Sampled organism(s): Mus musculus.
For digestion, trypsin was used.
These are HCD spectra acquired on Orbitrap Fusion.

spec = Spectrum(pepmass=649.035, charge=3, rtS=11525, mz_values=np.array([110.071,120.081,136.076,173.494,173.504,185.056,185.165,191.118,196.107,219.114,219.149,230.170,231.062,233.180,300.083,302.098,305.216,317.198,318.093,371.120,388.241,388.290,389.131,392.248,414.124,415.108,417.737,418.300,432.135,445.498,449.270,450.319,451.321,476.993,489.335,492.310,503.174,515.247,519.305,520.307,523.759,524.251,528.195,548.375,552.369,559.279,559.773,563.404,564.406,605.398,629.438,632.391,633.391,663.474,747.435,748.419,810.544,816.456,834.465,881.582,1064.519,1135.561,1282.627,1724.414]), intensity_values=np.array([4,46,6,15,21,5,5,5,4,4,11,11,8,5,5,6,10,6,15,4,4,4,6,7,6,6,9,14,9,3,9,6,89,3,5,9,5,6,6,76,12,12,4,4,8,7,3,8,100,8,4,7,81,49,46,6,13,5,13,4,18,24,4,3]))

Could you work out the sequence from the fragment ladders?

Precursor m/z 649.035 at 3+ works out to 1944.083 Da neutral mass.

Series: y; read from: C-terminus; start: water plus a proton (19.018):
y1 451.321: +432.303 = K(+304.21)
y2 564.406: +113.085 = L/I
y3 663.474: +99.068 = V
y4 810.544: +147.070 = F
y5 881.582: +71.038 = A
Whole peptide (MH+) minus the last y ion: 1063.51 = an unassigned stretch

b ladder (N-terminus first), start = proton (1.007):
b1 392.248: +391.241 = S with the terminal +304.21
b2 449.270: +57.022 = G
b3 520.307: +71.037 = A
b4 633.391: +113.084 = L/I
b5 747.435: +114.044 = N
b6 834.465: +87.030 = S
b8 1064.519: +230.054 = maybe D + D
b9 1135.561: +71.042 = A
b10 1282.627: +147.066 = F
Step from the last b ion to MH+ less water: 644.45 = an unassigned stretch

These steps get as far as (tmtpro)-SGALNS[230.054 Da]AFVLK(tmtpro), leaving the gaps open. L stands for leucine or isoleucine, which have the same mass.

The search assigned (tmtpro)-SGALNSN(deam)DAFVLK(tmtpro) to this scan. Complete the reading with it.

230.054 = N(deam)D (calculated 230.054)
Peptide mass: 1944.081 Da (calculated).

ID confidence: 0.95
Ions assigned: 120.081 immonium F | 191.118 int(AF-CO) | 219.114 int(AF) | 231.062 int(N(deam)D) | 300.083 int(SN(deam)D-H2O) | 302.098 int(N(deam)DA) | 305.216 cleaved tag | 318.093 int(SN(deam)D) | 389.131 int(SN(deam)DA) | 392.248 b(1) | 432.135 int(NSN(deam)D) | 449.270 b(2) | 451.321 y(1) | 492.310 a(3) | 520.307 b(3) | 564.406 y(2) | 605.398 a(4) | 633.391 b(4) | 663.474 y(3) | 747.435 b(5) | 810.544 y(4) | 816.456 b(6)-H2O | 834.465 b(6) | 881.582 y(5) | 1064.519 b(8) | 1135.561 b(9) | 1282.627 b(10)